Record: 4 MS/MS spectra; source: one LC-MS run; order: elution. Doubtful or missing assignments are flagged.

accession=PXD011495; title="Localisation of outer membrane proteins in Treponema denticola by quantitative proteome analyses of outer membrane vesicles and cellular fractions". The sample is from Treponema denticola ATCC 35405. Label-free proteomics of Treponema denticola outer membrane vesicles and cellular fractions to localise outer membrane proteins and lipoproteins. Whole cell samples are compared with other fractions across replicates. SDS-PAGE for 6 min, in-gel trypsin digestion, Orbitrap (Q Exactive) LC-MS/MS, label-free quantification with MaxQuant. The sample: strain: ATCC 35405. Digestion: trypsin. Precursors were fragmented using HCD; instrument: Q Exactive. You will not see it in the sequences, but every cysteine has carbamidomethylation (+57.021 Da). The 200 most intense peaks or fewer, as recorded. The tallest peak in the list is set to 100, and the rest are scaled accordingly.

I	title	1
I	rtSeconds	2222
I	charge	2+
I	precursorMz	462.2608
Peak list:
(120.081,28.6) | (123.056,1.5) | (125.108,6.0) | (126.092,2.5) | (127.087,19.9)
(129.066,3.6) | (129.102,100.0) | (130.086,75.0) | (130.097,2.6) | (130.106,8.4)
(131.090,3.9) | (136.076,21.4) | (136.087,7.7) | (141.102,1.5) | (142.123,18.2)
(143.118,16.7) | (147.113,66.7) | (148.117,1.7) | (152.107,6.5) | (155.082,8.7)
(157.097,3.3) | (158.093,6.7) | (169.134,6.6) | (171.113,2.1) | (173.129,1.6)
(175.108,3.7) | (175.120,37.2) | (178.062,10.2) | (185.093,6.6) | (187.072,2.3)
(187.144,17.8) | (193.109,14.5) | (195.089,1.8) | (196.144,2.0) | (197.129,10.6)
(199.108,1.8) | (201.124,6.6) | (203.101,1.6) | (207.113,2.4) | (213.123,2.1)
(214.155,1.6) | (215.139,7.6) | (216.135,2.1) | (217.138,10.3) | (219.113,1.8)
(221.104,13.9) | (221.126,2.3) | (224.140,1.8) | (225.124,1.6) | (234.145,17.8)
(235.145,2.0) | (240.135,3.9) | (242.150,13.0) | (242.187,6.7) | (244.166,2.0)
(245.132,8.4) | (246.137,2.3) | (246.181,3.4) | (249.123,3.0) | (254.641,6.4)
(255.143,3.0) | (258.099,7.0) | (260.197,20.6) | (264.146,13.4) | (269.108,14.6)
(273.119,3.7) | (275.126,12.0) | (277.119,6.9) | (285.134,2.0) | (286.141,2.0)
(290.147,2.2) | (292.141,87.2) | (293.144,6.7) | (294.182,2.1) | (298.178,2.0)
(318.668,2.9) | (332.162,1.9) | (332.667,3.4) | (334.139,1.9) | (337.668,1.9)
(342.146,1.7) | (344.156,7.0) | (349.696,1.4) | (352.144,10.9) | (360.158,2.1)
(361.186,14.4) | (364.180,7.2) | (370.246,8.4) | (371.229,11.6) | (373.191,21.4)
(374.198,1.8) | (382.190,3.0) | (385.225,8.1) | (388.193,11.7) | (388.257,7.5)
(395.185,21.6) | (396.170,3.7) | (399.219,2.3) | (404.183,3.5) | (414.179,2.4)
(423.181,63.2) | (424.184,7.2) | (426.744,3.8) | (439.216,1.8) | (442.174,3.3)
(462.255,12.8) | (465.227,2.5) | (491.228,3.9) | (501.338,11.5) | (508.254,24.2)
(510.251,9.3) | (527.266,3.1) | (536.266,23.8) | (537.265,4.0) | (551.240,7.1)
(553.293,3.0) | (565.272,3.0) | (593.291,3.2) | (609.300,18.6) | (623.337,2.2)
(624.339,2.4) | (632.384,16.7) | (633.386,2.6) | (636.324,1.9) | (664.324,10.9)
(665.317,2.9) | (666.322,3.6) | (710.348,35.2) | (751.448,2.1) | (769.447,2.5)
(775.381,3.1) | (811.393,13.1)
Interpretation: (+26)-AGHMIQIK
Certainty: 85%
Error: +1.3 ppm
Observed mass: 922.507 Da
Stretches of unproven order: A1-G2
Peak annotations:
ion	m/z
y1	147.113
y2	260.197
y3	388.257
y4	501.338
y5	632.384
y6	769.447
y6(2+)	385.225
b2	155.082
b3	292.141
b4	423.181
b5	536.266
b6	664.324
b6(2+)	332.667
y1-18	129.102
y1-17	130.086
y2-18	242.187
y3-18	370.246
y3-17	371.229
a2	127.087
a3	264.146
a4	395.185
internal MIQ	373.191
internal HMI	382.190
internal GHMI	439.216
internal HMIQ	510.251
y1-18 M+1	130.106
y1-17 M+1	131.090
y1 M+1	148.117
b3 M+1	293.144
internal MIQ M+1	374.198
b4 M+1	424.184
b5 M+1	537.265
y5 M+1	633.386

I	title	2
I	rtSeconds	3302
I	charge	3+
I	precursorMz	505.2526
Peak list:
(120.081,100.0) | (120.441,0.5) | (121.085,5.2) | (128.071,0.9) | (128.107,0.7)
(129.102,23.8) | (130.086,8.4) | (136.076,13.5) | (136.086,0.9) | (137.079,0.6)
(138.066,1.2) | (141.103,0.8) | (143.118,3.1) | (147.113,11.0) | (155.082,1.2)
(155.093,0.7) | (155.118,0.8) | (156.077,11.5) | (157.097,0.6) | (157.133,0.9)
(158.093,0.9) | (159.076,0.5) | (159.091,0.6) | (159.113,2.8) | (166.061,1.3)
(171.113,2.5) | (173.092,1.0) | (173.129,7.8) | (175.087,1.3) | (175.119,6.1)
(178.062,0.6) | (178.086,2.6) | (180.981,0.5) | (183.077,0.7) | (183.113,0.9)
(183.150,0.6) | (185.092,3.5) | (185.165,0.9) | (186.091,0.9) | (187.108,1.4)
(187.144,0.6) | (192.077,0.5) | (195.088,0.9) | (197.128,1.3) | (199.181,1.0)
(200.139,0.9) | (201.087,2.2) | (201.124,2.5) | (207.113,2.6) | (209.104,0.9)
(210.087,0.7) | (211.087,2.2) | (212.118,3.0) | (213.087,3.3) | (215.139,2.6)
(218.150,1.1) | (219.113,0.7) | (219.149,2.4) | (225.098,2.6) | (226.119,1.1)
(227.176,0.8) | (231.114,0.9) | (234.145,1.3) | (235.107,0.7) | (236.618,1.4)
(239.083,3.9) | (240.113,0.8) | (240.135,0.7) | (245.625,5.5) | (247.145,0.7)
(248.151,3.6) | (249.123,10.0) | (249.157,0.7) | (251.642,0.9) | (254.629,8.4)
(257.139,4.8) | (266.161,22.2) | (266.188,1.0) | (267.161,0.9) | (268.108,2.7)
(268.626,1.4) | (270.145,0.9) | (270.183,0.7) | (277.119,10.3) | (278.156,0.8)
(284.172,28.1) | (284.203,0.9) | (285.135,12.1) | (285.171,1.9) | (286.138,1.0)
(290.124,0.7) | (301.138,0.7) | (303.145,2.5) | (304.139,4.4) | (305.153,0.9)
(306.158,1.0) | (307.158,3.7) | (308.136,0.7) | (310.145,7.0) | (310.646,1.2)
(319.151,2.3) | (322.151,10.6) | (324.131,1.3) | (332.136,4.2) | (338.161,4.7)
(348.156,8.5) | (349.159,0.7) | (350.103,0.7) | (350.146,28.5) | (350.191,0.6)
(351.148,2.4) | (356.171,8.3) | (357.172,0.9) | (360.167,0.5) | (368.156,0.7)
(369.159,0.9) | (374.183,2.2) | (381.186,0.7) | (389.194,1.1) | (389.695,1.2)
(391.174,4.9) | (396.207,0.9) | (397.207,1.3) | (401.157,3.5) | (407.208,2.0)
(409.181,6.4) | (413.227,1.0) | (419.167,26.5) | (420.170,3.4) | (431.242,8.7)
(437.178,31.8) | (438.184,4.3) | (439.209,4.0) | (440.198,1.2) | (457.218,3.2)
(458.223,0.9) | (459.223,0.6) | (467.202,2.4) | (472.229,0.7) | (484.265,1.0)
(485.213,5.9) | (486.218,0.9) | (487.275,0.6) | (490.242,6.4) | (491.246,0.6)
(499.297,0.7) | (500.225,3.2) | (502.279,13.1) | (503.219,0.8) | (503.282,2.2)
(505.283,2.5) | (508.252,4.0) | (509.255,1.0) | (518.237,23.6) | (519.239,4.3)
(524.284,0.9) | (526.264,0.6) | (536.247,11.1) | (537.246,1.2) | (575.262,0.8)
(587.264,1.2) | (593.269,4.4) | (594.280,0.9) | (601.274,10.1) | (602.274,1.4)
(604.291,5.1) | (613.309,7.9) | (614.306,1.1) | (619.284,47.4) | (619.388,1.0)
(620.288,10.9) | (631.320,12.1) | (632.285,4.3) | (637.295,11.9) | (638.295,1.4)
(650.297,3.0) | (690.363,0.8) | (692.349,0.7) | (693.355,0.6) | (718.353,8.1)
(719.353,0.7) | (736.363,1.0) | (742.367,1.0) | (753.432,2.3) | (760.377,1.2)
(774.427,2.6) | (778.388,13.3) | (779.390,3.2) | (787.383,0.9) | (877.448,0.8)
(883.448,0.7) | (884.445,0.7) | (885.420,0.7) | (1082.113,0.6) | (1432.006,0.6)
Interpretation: (+26)-EGHSVTVFEAFHK
Certainty: 90%
Error: -0.1 ppm
Observed mass: 1512.736 Da
Stretches of unproven order: E1-G2
Peak annotations:
ion	m/z
y1	147.113
y2	284.172
y3	431.242
y4	502.279
y4(2+)	251.642
y5	631.320
y6	778.388
y6(2+)	389.695
b2	213.087
b3	350.146
b4	437.178
b5	536.247
b5(2+)	268.626
b6	637.295
b6(2+)	319.151
b7	736.363
y1-18	129.102
y1-17	130.086
y2-18	266.161
y3-18	413.227
y4-18	484.265
y5-18	613.309
y5-18(2+)	307.158
y6-18	760.377
y6-17(2+)	381.186
b3-18	332.136
b4-18	419.167
b4-18(2+)	210.087
b5-18	518.237
b6-18	619.284
b6-18(2+)	310.145
b7-18	718.353
a1	128.071
a2	185.092
a3	322.151
a4	409.181
a5	508.252
internal SV-28	159.113
internal EA-28	173.092
internal VT-28	173.129
internal EA-18	183.077
internal VT-18	183.113
internal SV	187.108
internal GH	195.088
internal EA	201.087
internal VT	201.124
internal AF	219.113
internal VF-28	219.149
internal HS	225.098
internal VF	247.145
internal FE-28	249.123
internal FH-28	257.139
internal FE	277.119
internal FH	285.135
internal FEA	348.156
internal AFH	356.171
internal EAFH	485.213
imm F	120.081
imm F M+1	121.085
internal FH M+1	286.138
b6-18(2+) M+1	310.646
internal FEA M+1	349.159
b3 M+1	351.148
internal AFH M+1	357.172
b4-18 M+1	420.170
b4 M+1	438.184
internal EAFH M+1	486.218
y4 M+1	503.282
a5 M+1	509.255
b5-18 M+1	519.239
b5 M+1	537.246
b6-18 M+1	620.288
b6 M+1	638.295
b7-18 M+1	719.353
y6 M+1	779.390

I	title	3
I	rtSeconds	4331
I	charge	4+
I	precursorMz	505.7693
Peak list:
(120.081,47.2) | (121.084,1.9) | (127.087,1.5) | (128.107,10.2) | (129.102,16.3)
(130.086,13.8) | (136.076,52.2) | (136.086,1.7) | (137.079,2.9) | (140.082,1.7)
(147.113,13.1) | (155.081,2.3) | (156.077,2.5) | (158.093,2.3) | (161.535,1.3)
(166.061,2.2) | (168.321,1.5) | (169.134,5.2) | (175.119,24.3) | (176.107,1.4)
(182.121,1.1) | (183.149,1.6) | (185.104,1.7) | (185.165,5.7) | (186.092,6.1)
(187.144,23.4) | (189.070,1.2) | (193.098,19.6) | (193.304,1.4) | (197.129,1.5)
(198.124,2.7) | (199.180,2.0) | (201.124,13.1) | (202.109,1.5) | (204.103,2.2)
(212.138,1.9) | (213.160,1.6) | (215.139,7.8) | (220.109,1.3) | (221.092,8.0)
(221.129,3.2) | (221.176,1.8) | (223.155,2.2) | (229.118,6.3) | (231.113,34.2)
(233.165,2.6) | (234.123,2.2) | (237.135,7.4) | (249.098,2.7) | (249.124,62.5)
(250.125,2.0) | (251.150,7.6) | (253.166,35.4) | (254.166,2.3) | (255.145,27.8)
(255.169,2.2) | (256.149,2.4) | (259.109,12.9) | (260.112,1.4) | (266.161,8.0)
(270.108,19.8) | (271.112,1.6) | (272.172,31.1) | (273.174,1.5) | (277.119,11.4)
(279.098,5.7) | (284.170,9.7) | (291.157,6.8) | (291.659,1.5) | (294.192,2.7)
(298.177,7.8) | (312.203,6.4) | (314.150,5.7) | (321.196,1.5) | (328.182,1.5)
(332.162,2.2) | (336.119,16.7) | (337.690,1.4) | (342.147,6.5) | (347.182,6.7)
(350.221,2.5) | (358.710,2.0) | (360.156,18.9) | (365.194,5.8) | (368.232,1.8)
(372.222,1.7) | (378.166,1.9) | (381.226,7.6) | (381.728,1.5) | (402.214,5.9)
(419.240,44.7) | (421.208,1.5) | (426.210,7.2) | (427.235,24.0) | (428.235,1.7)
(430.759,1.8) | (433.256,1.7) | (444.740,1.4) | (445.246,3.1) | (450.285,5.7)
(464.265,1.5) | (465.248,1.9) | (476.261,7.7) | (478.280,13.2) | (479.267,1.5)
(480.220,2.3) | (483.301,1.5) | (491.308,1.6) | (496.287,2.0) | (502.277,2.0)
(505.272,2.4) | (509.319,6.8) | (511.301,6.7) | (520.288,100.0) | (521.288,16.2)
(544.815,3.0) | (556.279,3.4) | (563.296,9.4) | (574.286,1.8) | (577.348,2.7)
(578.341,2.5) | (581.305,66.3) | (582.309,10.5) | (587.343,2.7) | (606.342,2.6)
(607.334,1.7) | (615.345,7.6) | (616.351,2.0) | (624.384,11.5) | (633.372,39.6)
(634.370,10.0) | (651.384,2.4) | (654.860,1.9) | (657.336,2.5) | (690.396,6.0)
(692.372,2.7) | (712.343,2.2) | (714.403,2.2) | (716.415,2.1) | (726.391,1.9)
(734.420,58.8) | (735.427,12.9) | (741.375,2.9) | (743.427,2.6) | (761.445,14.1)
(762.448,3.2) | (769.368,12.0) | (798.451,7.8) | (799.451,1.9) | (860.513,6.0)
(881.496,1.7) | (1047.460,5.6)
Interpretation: (ac)-LRPGDMGYDIVHLNLHK
Certainty: 75%
Observed mass: 2019.048 Da
Peak annotations:
ion	m/z
y1	147.113
y2	284.170
y4	511.301
y5	624.384
y6	761.445
y6(2+)	381.226
y7	860.513
y7(2+)	430.759
y9(2+)	544.815
y11(2+)	654.860
b2	312.203
b5	581.305
b5(2+)	291.157
b6	712.343
b7	769.368
b9	1047.460
y1-18	129.102
y1-17	130.086
y2-18	266.161
b2-18	294.192
b5-18	563.296
a1	128.107
a7	741.375
internal PGD	270.108
internal GYD	336.119
internal IVH	350.221
internal HLN	365.194
internal RPGD	426.210
internal VHLN	464.265
internal DIVH	465.248
internal HLNL	478.280
imm Y	136.076
imm Y M+1	137.079
internal PGD M+1	271.112
b5(2+) M+1	291.659
y6(2+) M+1	381.728
b5 M+1	582.309
y6 M+1	762.448

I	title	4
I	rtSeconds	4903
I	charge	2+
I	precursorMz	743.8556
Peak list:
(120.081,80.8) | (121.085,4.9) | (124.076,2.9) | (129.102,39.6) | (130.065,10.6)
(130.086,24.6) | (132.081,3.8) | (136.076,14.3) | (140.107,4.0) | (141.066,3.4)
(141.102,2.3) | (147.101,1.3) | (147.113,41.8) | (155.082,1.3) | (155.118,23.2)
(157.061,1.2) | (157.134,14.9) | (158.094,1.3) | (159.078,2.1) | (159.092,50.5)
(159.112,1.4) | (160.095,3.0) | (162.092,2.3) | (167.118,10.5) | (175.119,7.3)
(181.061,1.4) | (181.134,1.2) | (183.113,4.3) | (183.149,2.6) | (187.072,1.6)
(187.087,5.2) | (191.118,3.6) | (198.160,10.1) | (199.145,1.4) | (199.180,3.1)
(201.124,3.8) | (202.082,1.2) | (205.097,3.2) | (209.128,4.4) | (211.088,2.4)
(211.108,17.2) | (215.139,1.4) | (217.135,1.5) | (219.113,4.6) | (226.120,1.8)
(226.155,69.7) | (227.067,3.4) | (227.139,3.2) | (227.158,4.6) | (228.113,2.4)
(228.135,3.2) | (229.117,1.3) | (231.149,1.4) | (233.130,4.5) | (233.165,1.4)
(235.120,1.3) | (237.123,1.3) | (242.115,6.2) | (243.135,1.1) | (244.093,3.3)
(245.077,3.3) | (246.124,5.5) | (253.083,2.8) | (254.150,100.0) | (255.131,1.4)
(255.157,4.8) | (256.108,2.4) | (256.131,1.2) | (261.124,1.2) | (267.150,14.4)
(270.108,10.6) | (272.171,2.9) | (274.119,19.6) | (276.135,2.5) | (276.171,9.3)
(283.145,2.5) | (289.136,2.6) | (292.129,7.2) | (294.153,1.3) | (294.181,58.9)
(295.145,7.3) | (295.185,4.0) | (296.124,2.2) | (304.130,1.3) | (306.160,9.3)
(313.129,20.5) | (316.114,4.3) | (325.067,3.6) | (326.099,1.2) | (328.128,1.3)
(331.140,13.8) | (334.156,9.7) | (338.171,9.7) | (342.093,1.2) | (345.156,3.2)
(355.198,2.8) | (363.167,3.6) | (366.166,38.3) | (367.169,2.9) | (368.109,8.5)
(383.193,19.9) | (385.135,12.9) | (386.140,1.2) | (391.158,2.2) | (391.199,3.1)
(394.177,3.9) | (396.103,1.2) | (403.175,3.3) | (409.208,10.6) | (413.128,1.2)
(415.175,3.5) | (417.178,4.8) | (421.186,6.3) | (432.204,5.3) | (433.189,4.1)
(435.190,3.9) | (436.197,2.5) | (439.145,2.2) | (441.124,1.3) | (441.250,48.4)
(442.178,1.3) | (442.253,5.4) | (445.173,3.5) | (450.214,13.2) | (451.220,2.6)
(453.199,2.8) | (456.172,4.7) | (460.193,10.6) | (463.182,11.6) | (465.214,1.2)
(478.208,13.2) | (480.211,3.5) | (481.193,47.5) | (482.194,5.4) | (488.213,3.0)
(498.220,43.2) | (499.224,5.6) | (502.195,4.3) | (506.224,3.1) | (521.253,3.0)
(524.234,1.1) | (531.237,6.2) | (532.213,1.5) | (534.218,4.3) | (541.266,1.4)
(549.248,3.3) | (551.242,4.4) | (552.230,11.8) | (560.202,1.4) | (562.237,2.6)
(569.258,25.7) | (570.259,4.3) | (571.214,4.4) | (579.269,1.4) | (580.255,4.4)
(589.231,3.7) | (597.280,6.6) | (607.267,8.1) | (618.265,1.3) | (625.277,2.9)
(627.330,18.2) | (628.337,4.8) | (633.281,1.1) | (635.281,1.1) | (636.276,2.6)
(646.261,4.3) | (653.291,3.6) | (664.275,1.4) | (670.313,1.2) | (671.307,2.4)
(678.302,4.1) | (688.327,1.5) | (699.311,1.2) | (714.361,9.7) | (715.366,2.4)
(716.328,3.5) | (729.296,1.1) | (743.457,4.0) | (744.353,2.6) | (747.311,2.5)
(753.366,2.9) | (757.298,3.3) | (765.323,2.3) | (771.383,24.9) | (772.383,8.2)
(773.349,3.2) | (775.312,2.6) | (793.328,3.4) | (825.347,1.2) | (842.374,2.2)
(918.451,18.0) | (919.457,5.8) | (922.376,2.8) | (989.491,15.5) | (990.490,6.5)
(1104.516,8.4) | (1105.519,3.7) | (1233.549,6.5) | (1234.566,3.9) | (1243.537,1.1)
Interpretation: (+26)-INEDAFGSWFFK
Certainty: 90%
Error: +2.5 ppm
Observed mass: 1485.697 Da
Stretches of unproven order: none
Peak annotations:
ion	m/z
y1	147.113
y2	294.181
y3	441.250
y4	627.330
y5	714.361
y6	771.383
y7	918.451
y8	989.491
y9	1104.516
y10	1233.549
b1	140.107
b2	254.150
b3	383.193
b4	498.220
b5	569.258
b6	716.328
b7	773.349
y1-18	129.102
y1-17	130.086
y2-18	276.171
y6-18	753.366
b2-17	237.123
b3-17	366.166
b4-18	480.211
b4-17	481.193
b5-18	551.242
b5-17	552.230
b8-18	842.374
a2	226.155
a3	355.198
a5	541.266
a6	688.327
internal DA-28	159.078
internal DA	187.072
internal AF-28	191.118
internal FG	205.097
internal AF	219.113
internal ED-18	227.067
internal NE	244.093
internal ED	245.077
internal SW-28	246.124
internal SW-18	256.108
internal FF-28	267.150
internal SW	274.119
internal AFG	276.135
internal FGS	292.129
internal FF	295.145
internal WF-28	306.160
internal GSW-18	313.129
internal EDA	316.114
internal GSW	331.140
internal WF	334.156
internal AFGS	363.167
internal SWF-18	403.175
internal SWF	421.186
internal EDAF	463.182
internal FGSW	478.208
imm F	120.081
imm W	159.092
imm F M+1	121.085
imm W M+1	160.095
a2 M+1	227.158
y2 M+1	295.185
b3-17 M+1	367.169
y3 M+1	442.253
b4-17 M+1	482.194
b4 M+1	499.224
b5 M+1	570.259
y4 M+1	628.337
y5 M+1	715.366
y6 M+1	772.383
y7 M+1	919.457
y8 M+1	990.490
y9 M+1	1105.519